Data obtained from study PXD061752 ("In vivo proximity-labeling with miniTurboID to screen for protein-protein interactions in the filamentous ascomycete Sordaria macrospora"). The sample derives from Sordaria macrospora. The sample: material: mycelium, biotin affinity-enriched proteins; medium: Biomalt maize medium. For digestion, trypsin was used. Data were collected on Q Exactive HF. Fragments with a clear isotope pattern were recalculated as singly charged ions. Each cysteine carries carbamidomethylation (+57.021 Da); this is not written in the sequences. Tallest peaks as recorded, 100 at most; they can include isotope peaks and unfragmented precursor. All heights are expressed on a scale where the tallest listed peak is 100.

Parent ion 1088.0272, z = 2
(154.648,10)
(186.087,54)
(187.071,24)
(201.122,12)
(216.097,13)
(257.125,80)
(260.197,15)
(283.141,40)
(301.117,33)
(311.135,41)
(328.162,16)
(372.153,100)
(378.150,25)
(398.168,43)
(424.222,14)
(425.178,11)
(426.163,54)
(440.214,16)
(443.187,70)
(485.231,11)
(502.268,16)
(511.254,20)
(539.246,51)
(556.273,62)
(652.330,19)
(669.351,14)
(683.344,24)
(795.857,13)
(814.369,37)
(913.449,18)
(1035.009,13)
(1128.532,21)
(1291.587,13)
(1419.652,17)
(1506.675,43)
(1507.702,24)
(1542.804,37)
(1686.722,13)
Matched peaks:
m/z 260.197: y2
m/z 683.344: y5
m/z 814.369: y6
m/z 913.449: y7
m/z 1128.532: y9
m/z 1291.587: y10
m/z 1419.652: y11
m/z 1506.675: y12
m/z 187.071: b2
m/z 301.117: b3
m/z 372.153: b4
m/z 443.187: b5
m/z 556.273: b6
m/z 669.351: b7
m/z 502.268: y4-H2O
m/z 425.178: b5-H2O
m/z 426.163: b5-NH3
m/z 539.246: b6-NH3
m/z 652.330: b7-NH3
m/z 186.087: internal AN
m/z 201.122: internal LS
m/z 216.097: internal SQ
m/z 257.125: internal ANA
m/z 328.162: internal ANAA
Possible sequences:
- DANAALLSQYSQVMYT(fo)MLK (prob. 85%)
Chemical formula: C95H151N23O31S2
Error: +0.5 ppm
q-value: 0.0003
Protein: Uncharacterized protein (SMACR_05559, A0A8S8ZTV1)
Protein positions: 105-123
Neutral mass: 2174.040 Da
Order not fixed by the main ion series: D1-A2, S11-Q12, Y15-M17, L18-K19